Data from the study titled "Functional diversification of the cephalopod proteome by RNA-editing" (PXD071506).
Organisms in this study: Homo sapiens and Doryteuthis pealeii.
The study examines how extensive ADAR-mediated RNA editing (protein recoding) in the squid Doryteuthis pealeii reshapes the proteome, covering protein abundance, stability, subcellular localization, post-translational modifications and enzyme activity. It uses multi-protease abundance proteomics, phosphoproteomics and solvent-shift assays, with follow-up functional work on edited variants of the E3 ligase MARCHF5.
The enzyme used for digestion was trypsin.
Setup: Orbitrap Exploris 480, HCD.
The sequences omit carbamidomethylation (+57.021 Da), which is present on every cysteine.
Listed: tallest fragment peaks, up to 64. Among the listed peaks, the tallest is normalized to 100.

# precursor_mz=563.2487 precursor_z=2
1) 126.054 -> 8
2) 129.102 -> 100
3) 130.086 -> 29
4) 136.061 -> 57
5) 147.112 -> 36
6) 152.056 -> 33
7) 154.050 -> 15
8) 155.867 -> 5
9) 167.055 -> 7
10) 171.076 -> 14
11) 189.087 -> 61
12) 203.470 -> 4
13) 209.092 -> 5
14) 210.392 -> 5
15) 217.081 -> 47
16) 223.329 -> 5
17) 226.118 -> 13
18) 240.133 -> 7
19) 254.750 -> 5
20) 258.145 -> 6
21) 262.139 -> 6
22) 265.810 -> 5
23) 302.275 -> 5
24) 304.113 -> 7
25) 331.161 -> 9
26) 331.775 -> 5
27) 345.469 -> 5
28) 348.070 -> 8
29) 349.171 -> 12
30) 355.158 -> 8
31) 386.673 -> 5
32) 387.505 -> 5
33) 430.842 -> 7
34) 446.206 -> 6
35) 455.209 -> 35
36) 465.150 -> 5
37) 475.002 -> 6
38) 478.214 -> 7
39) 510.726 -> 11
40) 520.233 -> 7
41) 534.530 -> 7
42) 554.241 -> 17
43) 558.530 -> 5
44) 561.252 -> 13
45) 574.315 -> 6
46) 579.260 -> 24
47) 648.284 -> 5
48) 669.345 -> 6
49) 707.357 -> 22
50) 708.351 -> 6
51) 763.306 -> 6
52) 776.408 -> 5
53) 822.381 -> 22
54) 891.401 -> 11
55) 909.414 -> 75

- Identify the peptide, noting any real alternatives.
    SESDKTESDK - 99%

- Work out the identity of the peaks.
  129.102	y1-H2O
130.086	y1-NH3
147.112	y1
189.087	a2
217.081	b2
262.139	y2
304.113	b3
331.161	y3-H2O
349.171	y3
446.206	y8-H2O++
455.209	y8++
478.214	y4
510.726	y9-H2O++
554.241	prec-H2O++
561.252	y5-H2O
579.260	y5
648.284	b6
707.357	y6
822.381	y7
891.401	y8-H2O
909.414	y8

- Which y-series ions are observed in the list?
  y1, y2, y3, y4, y5, y6, y7 and y8.

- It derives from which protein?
  Neurofilament protein (NF220, Q25388, Doryteuthis pealeii), residues 596 to 605.